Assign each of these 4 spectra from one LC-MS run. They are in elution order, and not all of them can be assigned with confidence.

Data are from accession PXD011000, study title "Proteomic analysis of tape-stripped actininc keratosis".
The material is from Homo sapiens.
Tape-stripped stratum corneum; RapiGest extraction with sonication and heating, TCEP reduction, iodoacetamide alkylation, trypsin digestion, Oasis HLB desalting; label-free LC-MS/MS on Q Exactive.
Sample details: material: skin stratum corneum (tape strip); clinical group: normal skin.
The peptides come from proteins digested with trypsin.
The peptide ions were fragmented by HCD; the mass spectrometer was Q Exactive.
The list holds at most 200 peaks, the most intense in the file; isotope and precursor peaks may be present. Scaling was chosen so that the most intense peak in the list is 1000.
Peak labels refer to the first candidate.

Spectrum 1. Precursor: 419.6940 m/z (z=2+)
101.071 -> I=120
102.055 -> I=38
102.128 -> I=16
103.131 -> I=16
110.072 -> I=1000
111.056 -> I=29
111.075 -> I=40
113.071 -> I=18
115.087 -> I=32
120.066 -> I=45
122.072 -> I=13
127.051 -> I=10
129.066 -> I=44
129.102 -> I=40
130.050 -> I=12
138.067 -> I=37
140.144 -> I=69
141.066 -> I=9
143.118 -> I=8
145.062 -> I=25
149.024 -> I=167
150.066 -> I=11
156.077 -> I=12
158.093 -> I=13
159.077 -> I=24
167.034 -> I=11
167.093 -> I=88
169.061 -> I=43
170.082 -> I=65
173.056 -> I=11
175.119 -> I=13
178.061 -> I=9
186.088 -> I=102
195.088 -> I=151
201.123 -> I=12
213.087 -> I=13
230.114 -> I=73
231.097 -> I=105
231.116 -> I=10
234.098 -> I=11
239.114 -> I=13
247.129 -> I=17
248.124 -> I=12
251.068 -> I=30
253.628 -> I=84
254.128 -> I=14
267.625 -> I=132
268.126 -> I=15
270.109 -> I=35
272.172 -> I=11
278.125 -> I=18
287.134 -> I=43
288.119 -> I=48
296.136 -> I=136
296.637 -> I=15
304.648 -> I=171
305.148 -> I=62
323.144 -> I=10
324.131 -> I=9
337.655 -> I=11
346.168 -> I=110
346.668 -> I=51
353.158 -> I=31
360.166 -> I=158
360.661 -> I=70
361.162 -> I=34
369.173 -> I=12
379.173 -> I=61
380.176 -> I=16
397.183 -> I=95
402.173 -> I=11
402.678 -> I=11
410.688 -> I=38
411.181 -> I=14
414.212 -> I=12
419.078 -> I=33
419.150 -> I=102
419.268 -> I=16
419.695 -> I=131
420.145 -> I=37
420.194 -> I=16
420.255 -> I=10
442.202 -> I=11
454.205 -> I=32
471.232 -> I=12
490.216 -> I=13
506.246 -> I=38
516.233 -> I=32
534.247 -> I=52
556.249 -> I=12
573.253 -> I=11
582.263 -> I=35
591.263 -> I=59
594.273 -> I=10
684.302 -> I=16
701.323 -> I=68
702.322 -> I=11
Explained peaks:
m/z 120.066: y1
m/z 248.124: y2
m/z 442.202: y4
m/z 701.323: y7
m/z 195.088: b2
m/z 296.136: b3
m/z 397.183: b4
m/z 534.247: b5
m/z 267.625: b5^2
m/z 591.263: b6
m/z 360.166: b7^2
m/z 102.055: y1-H2O
m/z 230.114: y2-H2O
m/z 231.097: y2-NH3
m/z 287.134: y3-H2O
m/z 288.119: y3-NH3
m/z 684.302: y7-NH3
m/z 278.125: b3-H2O
m/z 379.173: b4-H2O
m/z 516.233: b5-H2O
m/z 573.253: b6-H2O
m/z 167.093: a2
m/z 506.246: a5
m/z 410.688: precursor-H2O^2
m/z 411.181: precursor-NH3^2
m/z 419.695: precursor^2
m/z 141.066: internal GT-H2O
m/z 158.093: internal GQ-CO
m/z 159.077: internal GT
m/z 186.088: internal GQ
m/z 239.114: internal TH
m/z 323.144: internal HGQ
m/z 101.071: Imm-Q
m/z 110.072: Imm-H
m/z 111.075: Imm-H M+1
m/z 231.116: y2-H2O M+1
m/z 268.126: b5^2 M+1
m/z 380.176: b4-H2O M+1
m/z 420.194: precursor^2 M+1
m/z 702.322: y7 M+1
Rank 1: HGTTHGQT
Match confidence: confident, 99%
Also possible: none in contention
Formula: C33H51N13O13; Monoisotopic mass: 837.3729 Da; Precursor mass error: +0.6 ppm; Explained intensity: 62%; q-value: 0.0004; Organism: Homo sapiens; Order not shown by the fragments: none

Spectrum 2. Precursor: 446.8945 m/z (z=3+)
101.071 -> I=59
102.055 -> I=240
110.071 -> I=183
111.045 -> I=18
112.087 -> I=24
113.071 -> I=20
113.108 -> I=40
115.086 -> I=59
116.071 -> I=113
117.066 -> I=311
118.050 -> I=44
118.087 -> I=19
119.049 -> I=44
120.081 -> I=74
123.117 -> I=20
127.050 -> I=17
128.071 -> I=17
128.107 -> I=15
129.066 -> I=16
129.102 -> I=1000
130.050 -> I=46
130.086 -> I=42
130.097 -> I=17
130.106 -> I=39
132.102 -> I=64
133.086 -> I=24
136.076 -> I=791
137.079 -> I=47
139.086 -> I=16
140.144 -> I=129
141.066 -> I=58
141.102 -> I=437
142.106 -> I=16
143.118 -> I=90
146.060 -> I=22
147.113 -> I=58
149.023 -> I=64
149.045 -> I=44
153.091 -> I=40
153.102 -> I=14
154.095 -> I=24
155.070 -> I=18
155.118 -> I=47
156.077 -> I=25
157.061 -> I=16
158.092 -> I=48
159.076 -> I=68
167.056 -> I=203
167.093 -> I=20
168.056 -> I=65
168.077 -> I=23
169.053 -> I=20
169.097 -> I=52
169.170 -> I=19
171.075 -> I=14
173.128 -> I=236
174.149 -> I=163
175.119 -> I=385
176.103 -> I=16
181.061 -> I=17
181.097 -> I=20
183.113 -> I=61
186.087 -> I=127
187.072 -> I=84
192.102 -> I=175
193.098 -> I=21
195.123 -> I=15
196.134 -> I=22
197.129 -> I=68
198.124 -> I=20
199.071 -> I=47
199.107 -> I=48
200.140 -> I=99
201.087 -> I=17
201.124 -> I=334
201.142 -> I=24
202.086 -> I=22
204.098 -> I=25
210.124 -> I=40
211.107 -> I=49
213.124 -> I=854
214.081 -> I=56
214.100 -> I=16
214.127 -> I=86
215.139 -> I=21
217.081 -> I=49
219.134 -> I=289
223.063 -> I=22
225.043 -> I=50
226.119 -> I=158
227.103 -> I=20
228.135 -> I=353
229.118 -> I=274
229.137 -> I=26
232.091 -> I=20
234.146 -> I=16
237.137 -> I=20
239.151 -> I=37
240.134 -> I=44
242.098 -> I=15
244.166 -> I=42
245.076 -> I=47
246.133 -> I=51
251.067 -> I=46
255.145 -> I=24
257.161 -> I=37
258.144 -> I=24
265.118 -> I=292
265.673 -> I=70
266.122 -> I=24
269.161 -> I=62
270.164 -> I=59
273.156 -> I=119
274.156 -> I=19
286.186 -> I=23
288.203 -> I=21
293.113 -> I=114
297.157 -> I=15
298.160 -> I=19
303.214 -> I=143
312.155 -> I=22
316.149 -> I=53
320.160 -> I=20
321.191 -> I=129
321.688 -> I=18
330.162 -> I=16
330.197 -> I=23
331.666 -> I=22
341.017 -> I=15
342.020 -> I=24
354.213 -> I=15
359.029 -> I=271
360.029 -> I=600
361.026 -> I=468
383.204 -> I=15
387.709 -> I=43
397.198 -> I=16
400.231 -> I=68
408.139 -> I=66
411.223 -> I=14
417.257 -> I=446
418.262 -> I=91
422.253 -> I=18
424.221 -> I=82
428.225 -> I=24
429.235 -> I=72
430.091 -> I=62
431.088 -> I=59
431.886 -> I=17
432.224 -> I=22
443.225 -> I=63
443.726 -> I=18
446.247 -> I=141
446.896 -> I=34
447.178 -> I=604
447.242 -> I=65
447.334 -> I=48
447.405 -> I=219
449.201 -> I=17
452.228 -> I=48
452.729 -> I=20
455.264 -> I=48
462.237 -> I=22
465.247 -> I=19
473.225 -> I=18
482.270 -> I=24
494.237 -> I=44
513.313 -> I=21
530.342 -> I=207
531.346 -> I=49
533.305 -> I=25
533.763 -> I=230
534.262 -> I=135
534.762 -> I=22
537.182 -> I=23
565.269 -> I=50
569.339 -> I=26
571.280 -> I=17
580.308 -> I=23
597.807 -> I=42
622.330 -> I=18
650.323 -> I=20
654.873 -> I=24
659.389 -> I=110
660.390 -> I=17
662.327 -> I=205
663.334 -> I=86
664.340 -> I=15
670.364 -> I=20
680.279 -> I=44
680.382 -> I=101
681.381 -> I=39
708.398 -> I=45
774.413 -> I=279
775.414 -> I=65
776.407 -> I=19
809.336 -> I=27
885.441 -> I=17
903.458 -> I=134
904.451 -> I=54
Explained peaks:
m/z 175.119: y1
m/z 303.214: y2
m/z 417.257: y3
m/z 530.342: y4
m/z 265.673: y4^2
m/z 659.389: y5
m/z 330.197: y5^2
m/z 774.413: y6
m/z 387.709: y6^2
m/z 903.458: y7
m/z 452.228: y7^2
m/z 533.763: y8^2
m/z 597.807: y9^2
m/z 273.156: b2
m/z 565.269: b4
m/z 680.279: b5
m/z 809.336: b6
m/z 158.092: y1-NH3
m/z 286.186: y2-NH3
m/z 400.231: y3-NH3
m/z 513.313: y4-NH3
m/z 257.161: y4-NH3^2
m/z 321.191: y5-H2O^2
m/z 321.688: y5-NH3^2
m/z 885.441: y7-H2O
m/z 443.225: y7-H2O^2
m/z 255.145: b2-H2O
m/z 117.066: a1
m/z 446.896: precursor^3
m/z 408.139: internal YED
m/z 537.182: internal YEDE
m/z 102.055: Imm-E
m/z 112.087: Imm-R-NH3
m/z 136.076: Imm-Y
m/z 137.079: Imm-Y M+1
m/z 274.156: b2 M+1
m/z 418.262: y3 M+1
m/z 443.726: y7-H2O^2 M+1
m/z 452.729: y7^2 M+1
m/z 531.346: y4 M+1
m/z 534.262: y8^2 M+1
m/z 534.762: y8^2 M+2
m/z 660.390: y5 M+1
m/z 775.414: y6 M+1
Rank 1: (+57.02)-SKYEDEINKR
Match confidence: probable, 85%
Also possible: none of these, unlikely, 15%
Formula: C56H91N17O21; Monoisotopic mass: 1337.6575 Da; Precursor mass error: +3.1 ppm; Explained intensity: 28%; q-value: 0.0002; Organism: Homo sapiens; Order not shown by the fragments: none

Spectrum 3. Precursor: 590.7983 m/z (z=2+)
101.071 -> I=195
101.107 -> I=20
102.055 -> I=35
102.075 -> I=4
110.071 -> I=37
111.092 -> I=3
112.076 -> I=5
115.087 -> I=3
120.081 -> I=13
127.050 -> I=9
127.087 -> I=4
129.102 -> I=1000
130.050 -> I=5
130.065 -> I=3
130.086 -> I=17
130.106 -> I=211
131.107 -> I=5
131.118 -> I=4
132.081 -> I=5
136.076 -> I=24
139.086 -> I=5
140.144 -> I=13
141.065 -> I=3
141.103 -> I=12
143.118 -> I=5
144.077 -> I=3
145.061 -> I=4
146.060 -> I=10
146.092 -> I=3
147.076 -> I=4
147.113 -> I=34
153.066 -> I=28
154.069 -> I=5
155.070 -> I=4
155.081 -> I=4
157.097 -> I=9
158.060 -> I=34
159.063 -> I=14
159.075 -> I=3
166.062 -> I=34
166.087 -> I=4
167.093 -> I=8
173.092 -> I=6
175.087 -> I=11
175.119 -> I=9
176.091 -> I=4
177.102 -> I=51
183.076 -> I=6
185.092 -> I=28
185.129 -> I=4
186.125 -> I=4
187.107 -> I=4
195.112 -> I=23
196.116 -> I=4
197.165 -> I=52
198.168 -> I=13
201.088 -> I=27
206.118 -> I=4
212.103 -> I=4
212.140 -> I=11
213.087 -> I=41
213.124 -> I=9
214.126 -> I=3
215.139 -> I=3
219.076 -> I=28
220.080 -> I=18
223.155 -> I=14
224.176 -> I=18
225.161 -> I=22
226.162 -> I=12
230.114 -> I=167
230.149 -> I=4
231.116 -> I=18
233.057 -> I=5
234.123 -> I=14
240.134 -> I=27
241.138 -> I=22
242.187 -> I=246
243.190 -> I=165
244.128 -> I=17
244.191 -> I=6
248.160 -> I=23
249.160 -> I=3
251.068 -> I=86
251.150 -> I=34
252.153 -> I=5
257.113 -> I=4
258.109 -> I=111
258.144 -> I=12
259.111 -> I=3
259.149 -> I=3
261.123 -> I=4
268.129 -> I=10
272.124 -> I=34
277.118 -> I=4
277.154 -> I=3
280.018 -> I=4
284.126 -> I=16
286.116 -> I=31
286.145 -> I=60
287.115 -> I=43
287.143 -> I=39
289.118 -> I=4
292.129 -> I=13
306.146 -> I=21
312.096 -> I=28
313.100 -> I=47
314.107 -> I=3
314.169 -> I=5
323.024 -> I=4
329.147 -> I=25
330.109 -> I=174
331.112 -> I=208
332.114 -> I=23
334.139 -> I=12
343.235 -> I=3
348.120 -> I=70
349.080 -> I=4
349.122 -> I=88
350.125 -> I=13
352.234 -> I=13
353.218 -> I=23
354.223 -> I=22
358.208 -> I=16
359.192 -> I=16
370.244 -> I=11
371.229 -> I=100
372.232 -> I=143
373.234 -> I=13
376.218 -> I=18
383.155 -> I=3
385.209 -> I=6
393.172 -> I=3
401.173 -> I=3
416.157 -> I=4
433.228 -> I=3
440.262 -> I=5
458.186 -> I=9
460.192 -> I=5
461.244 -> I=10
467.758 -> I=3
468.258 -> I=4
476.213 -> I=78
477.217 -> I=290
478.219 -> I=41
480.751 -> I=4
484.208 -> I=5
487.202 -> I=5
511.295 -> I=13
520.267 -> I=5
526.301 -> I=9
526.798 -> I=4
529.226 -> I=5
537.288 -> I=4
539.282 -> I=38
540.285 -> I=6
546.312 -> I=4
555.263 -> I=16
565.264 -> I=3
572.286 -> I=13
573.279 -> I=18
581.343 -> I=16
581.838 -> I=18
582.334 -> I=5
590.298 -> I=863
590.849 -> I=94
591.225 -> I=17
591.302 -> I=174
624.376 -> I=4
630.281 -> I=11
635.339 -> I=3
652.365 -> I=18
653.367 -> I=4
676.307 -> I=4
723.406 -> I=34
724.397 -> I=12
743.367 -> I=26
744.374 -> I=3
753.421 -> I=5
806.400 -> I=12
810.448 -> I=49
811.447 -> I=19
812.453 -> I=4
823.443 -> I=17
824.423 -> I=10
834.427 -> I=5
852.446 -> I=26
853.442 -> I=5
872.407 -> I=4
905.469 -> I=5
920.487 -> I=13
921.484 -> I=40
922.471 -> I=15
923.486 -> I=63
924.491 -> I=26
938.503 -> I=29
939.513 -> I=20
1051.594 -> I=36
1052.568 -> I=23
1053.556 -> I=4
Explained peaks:
m/z 147.113: y1
m/z 248.160: y2
m/z 376.218: y3
m/z 539.282: y4
m/z 652.365: y5
m/z 723.406: y6
m/z 852.446: y7
m/z 923.486: y8
m/z 258.109: b2
m/z 329.147: b3
m/z 458.186: b4
m/z 529.226: b5
m/z 129.102: y1-H2O
m/z 130.086: y1-NH3
m/z 230.149: y2-H2O
m/z 358.208: y3-H2O
m/z 359.192: y3-NH3
m/z 635.339: y5-NH3
m/z 834.427: y7-H2O
m/z 905.469: y8-H2O
m/z 101.071: a1
m/z 230.114: a2
m/z 101.107: Imm-K
m/z 102.055: Imm-E
m/z 136.076: Imm-Y
m/z 102.075: a1 M+1
m/z 231.116: a2 M+1
m/z 259.111: b2 M+1
m/z 540.285: y4 M+1
m/z 653.367: y5 M+1
m/z 924.491: y8 M+1
Rank 1: (+57.02)-AEAEALYQTK
Match confidence: likely, 70%
Also possible: none of these, unlikely, 30%

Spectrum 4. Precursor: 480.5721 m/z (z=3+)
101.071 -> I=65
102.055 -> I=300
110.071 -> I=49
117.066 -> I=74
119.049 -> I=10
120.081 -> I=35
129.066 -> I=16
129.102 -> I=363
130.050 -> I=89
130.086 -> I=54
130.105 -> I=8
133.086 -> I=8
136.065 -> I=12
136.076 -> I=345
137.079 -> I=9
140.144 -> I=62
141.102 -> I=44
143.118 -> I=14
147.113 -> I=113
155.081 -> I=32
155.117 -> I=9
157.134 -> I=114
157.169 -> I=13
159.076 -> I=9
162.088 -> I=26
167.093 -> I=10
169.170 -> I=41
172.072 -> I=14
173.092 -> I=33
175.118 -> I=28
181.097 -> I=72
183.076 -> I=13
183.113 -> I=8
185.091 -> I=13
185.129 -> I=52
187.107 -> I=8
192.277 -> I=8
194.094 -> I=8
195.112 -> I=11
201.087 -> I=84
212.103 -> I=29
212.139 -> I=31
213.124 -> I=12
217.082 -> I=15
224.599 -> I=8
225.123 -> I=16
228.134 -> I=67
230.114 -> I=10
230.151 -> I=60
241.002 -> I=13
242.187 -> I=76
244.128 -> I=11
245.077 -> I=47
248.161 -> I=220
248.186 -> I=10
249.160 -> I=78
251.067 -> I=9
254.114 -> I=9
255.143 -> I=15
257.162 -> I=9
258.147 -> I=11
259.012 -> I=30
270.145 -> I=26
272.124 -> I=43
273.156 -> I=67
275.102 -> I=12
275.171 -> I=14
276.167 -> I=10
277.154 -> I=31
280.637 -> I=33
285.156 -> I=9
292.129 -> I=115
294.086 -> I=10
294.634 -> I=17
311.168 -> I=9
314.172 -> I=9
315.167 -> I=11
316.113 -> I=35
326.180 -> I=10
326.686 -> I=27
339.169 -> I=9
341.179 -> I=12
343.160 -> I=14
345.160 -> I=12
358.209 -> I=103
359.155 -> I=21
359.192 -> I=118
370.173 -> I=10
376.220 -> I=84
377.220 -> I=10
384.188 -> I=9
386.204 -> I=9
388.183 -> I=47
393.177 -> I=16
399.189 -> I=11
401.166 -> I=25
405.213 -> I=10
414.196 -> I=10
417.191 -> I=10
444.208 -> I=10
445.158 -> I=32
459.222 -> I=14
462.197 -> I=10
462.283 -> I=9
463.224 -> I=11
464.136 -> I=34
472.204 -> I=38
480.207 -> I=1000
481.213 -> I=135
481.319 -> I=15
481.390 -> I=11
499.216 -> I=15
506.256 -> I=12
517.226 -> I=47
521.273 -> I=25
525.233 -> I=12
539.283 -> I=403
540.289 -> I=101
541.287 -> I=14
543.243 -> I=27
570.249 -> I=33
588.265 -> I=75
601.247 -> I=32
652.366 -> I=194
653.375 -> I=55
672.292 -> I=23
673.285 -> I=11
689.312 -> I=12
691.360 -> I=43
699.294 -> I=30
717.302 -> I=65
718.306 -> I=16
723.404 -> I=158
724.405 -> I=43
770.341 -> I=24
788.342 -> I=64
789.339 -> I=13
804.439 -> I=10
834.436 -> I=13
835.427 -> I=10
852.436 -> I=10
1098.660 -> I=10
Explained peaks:
m/z 147.113: y1
m/z 248.161: y2
m/z 376.220: y3
m/z 539.283: y4
m/z 270.145: y4^2
m/z 652.366: y5
m/z 326.686: y5^2
m/z 723.404: y6
m/z 273.156: b2
m/z 388.183: b3
m/z 517.226: b4
m/z 588.265: b5
m/z 294.634: b5^2
m/z 717.302: b6
m/z 359.155: b6^2
m/z 788.342: b7
m/z 129.102: y1-H2O
m/z 130.086: y1-NH3
m/z 230.151: y2-H2O
m/z 358.209: y3-H2O
m/z 359.192: y3-NH3
m/z 521.273: y4-H2O
m/z 834.436: y7-H2O
m/z 835.427: y7-NH3
m/z 255.143: b2-H2O
m/z 370.173: b3-H2O
m/z 499.216: b4-H2O
m/z 570.249: b5-H2O
m/z 699.294: b6-H2O
m/z 117.066: a1
m/z 689.312: a6
m/z 157.134: internal AL-CO
m/z 173.092: internal EA-CO
m/z 183.076: internal EA-H2O
m/z 185.129: internal AL
m/z 201.087: internal EA
m/z 212.103: internal QT-H2O
m/z 217.082: internal DE-CO
m/z 230.114: internal QT
m/z 244.128: internal KD
m/z 245.077: internal DE
m/z 249.160: internal LY-CO
m/z 254.114: internal AEA-H2O
m/z 272.124: internal AEA
m/z 277.154: internal LY
m/z 292.129: internal YQ
m/z 314.172: internal EAL
m/z 316.113: internal DEA
m/z 393.177: internal YQT
m/z 401.166: internal EAEA
m/z 405.213: internal LYQ
m/z 444.208: internal KDEA
m/z 445.158: internal DEAE
m/z 101.071: Imm-Q
m/z 102.055: Imm-E
m/z 136.076: Imm-Y
m/z 130.105: y1-H2O M+1
m/z 137.079: Imm-Y M+1
m/z 540.289: y4 M+1
m/z 541.287: y4 M+2
m/z 653.375: y5 M+1
m/z 718.306: b6 M+1
m/z 724.405: y6 M+1
m/z 789.339: b7 M+1
Rank 1: (+57.02)-SKDEAEALYQTK
Match confidence: likely, 70%
Also possible: none of these, unlikely, 30%